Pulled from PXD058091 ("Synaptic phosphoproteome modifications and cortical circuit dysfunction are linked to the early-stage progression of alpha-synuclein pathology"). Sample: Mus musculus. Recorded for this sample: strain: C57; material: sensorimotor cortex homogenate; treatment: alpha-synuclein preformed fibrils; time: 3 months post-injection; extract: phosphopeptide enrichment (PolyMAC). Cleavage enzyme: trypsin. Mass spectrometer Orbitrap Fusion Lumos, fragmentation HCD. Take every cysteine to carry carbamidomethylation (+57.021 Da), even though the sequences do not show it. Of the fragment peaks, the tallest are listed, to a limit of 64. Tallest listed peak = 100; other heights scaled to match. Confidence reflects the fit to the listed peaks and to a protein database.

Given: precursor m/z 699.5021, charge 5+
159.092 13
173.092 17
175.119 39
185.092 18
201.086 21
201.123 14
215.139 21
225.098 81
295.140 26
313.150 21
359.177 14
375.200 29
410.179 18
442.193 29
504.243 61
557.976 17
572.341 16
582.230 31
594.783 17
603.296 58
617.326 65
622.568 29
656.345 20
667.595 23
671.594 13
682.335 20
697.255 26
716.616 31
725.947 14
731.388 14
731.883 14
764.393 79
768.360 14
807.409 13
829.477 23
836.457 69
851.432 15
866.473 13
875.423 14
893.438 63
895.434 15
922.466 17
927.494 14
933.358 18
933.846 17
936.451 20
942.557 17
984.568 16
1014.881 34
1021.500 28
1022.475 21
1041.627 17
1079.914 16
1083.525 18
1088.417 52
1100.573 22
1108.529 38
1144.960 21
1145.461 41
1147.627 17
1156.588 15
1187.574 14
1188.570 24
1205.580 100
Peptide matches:
- SHGGAGDN(+0.98)GGGDDSKHGAGDDYFIPSQEFLEAER: 95%
Modifications: deamidation on N8 | Chemical formula: C146H209N43O58 | Calculated monoisotopic mass: 3492.4727 Da | Matched intensity: 67% | Bond coverage: 17 of 33 | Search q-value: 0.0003 | Protein match: SPARC-like protein 1 (Sparcl1, P70663) | Residues: 328-361 | Taxon: Mus musculus
Interpreted peaks:
159.092 13 unassigned
173.092 17 int(EA-CO)
175.119 39 y1
185.092 18 int(PS)
201.086 21 int(EA)
201.123 14 unassigned
215.139 21 unassigned
225.098 81 b2
295.140 26 int(PSQ-H2O)
313.150 21 int(PSQ)
359.177 14 unassigned
375.200 29 y3
410.179 18 b5
442.193 29 int(PSQE)
504.243 61 y4
557.976 17 unassigned
572.341 16 unassigned
582.230 31 b7
594.783 17 y10-NH3(2+)
603.296 58 y10(2+)
617.326 65 y5
622.568 29 b21(3+)
656.345 20 unassigned
667.595 23 unassigned
671.594 13 unassigned
682.335 20 unassigned
697.255 26 b8
716.616 31 unassigned
725.947 14 b23(3+)
731.388 14 unassigned
731.883 14 unassigned
764.393 79 y6
768.360 14 unassigned
807.409 13 unassigned
829.477 23 unassigned
836.457 69 unassigned
851.432 15 unassigned
866.473 13 unassigned
875.423 14 y7-H2O
893.438 63 y7
895.434 15 unassigned
922.466 17 unassigned
927.494 14 unassigned
933.358 18 b21(2+)
933.846 17 unassigned
936.451 20 unassigned
942.557 17 unassigned
984.568 16 unassigned
1014.881 34 b22(2+)
1021.500 28 y8
1022.475 21 y18(2+)
1041.627 17 unassigned
1079.914 16 b23-NH3(2+)
1083.525 18 unassigned
1088.417 52 b23(2+)
1100.573 22 unassigned
1108.529 38 y9
1144.960 21 b24(2+)
1145.461 41 b24(2+) iso1
1147.627 17 unassigned
1156.588 15 unassigned
1187.574 14 y10-H2O
1188.570 24 y10-NH3
1205.580 100 y10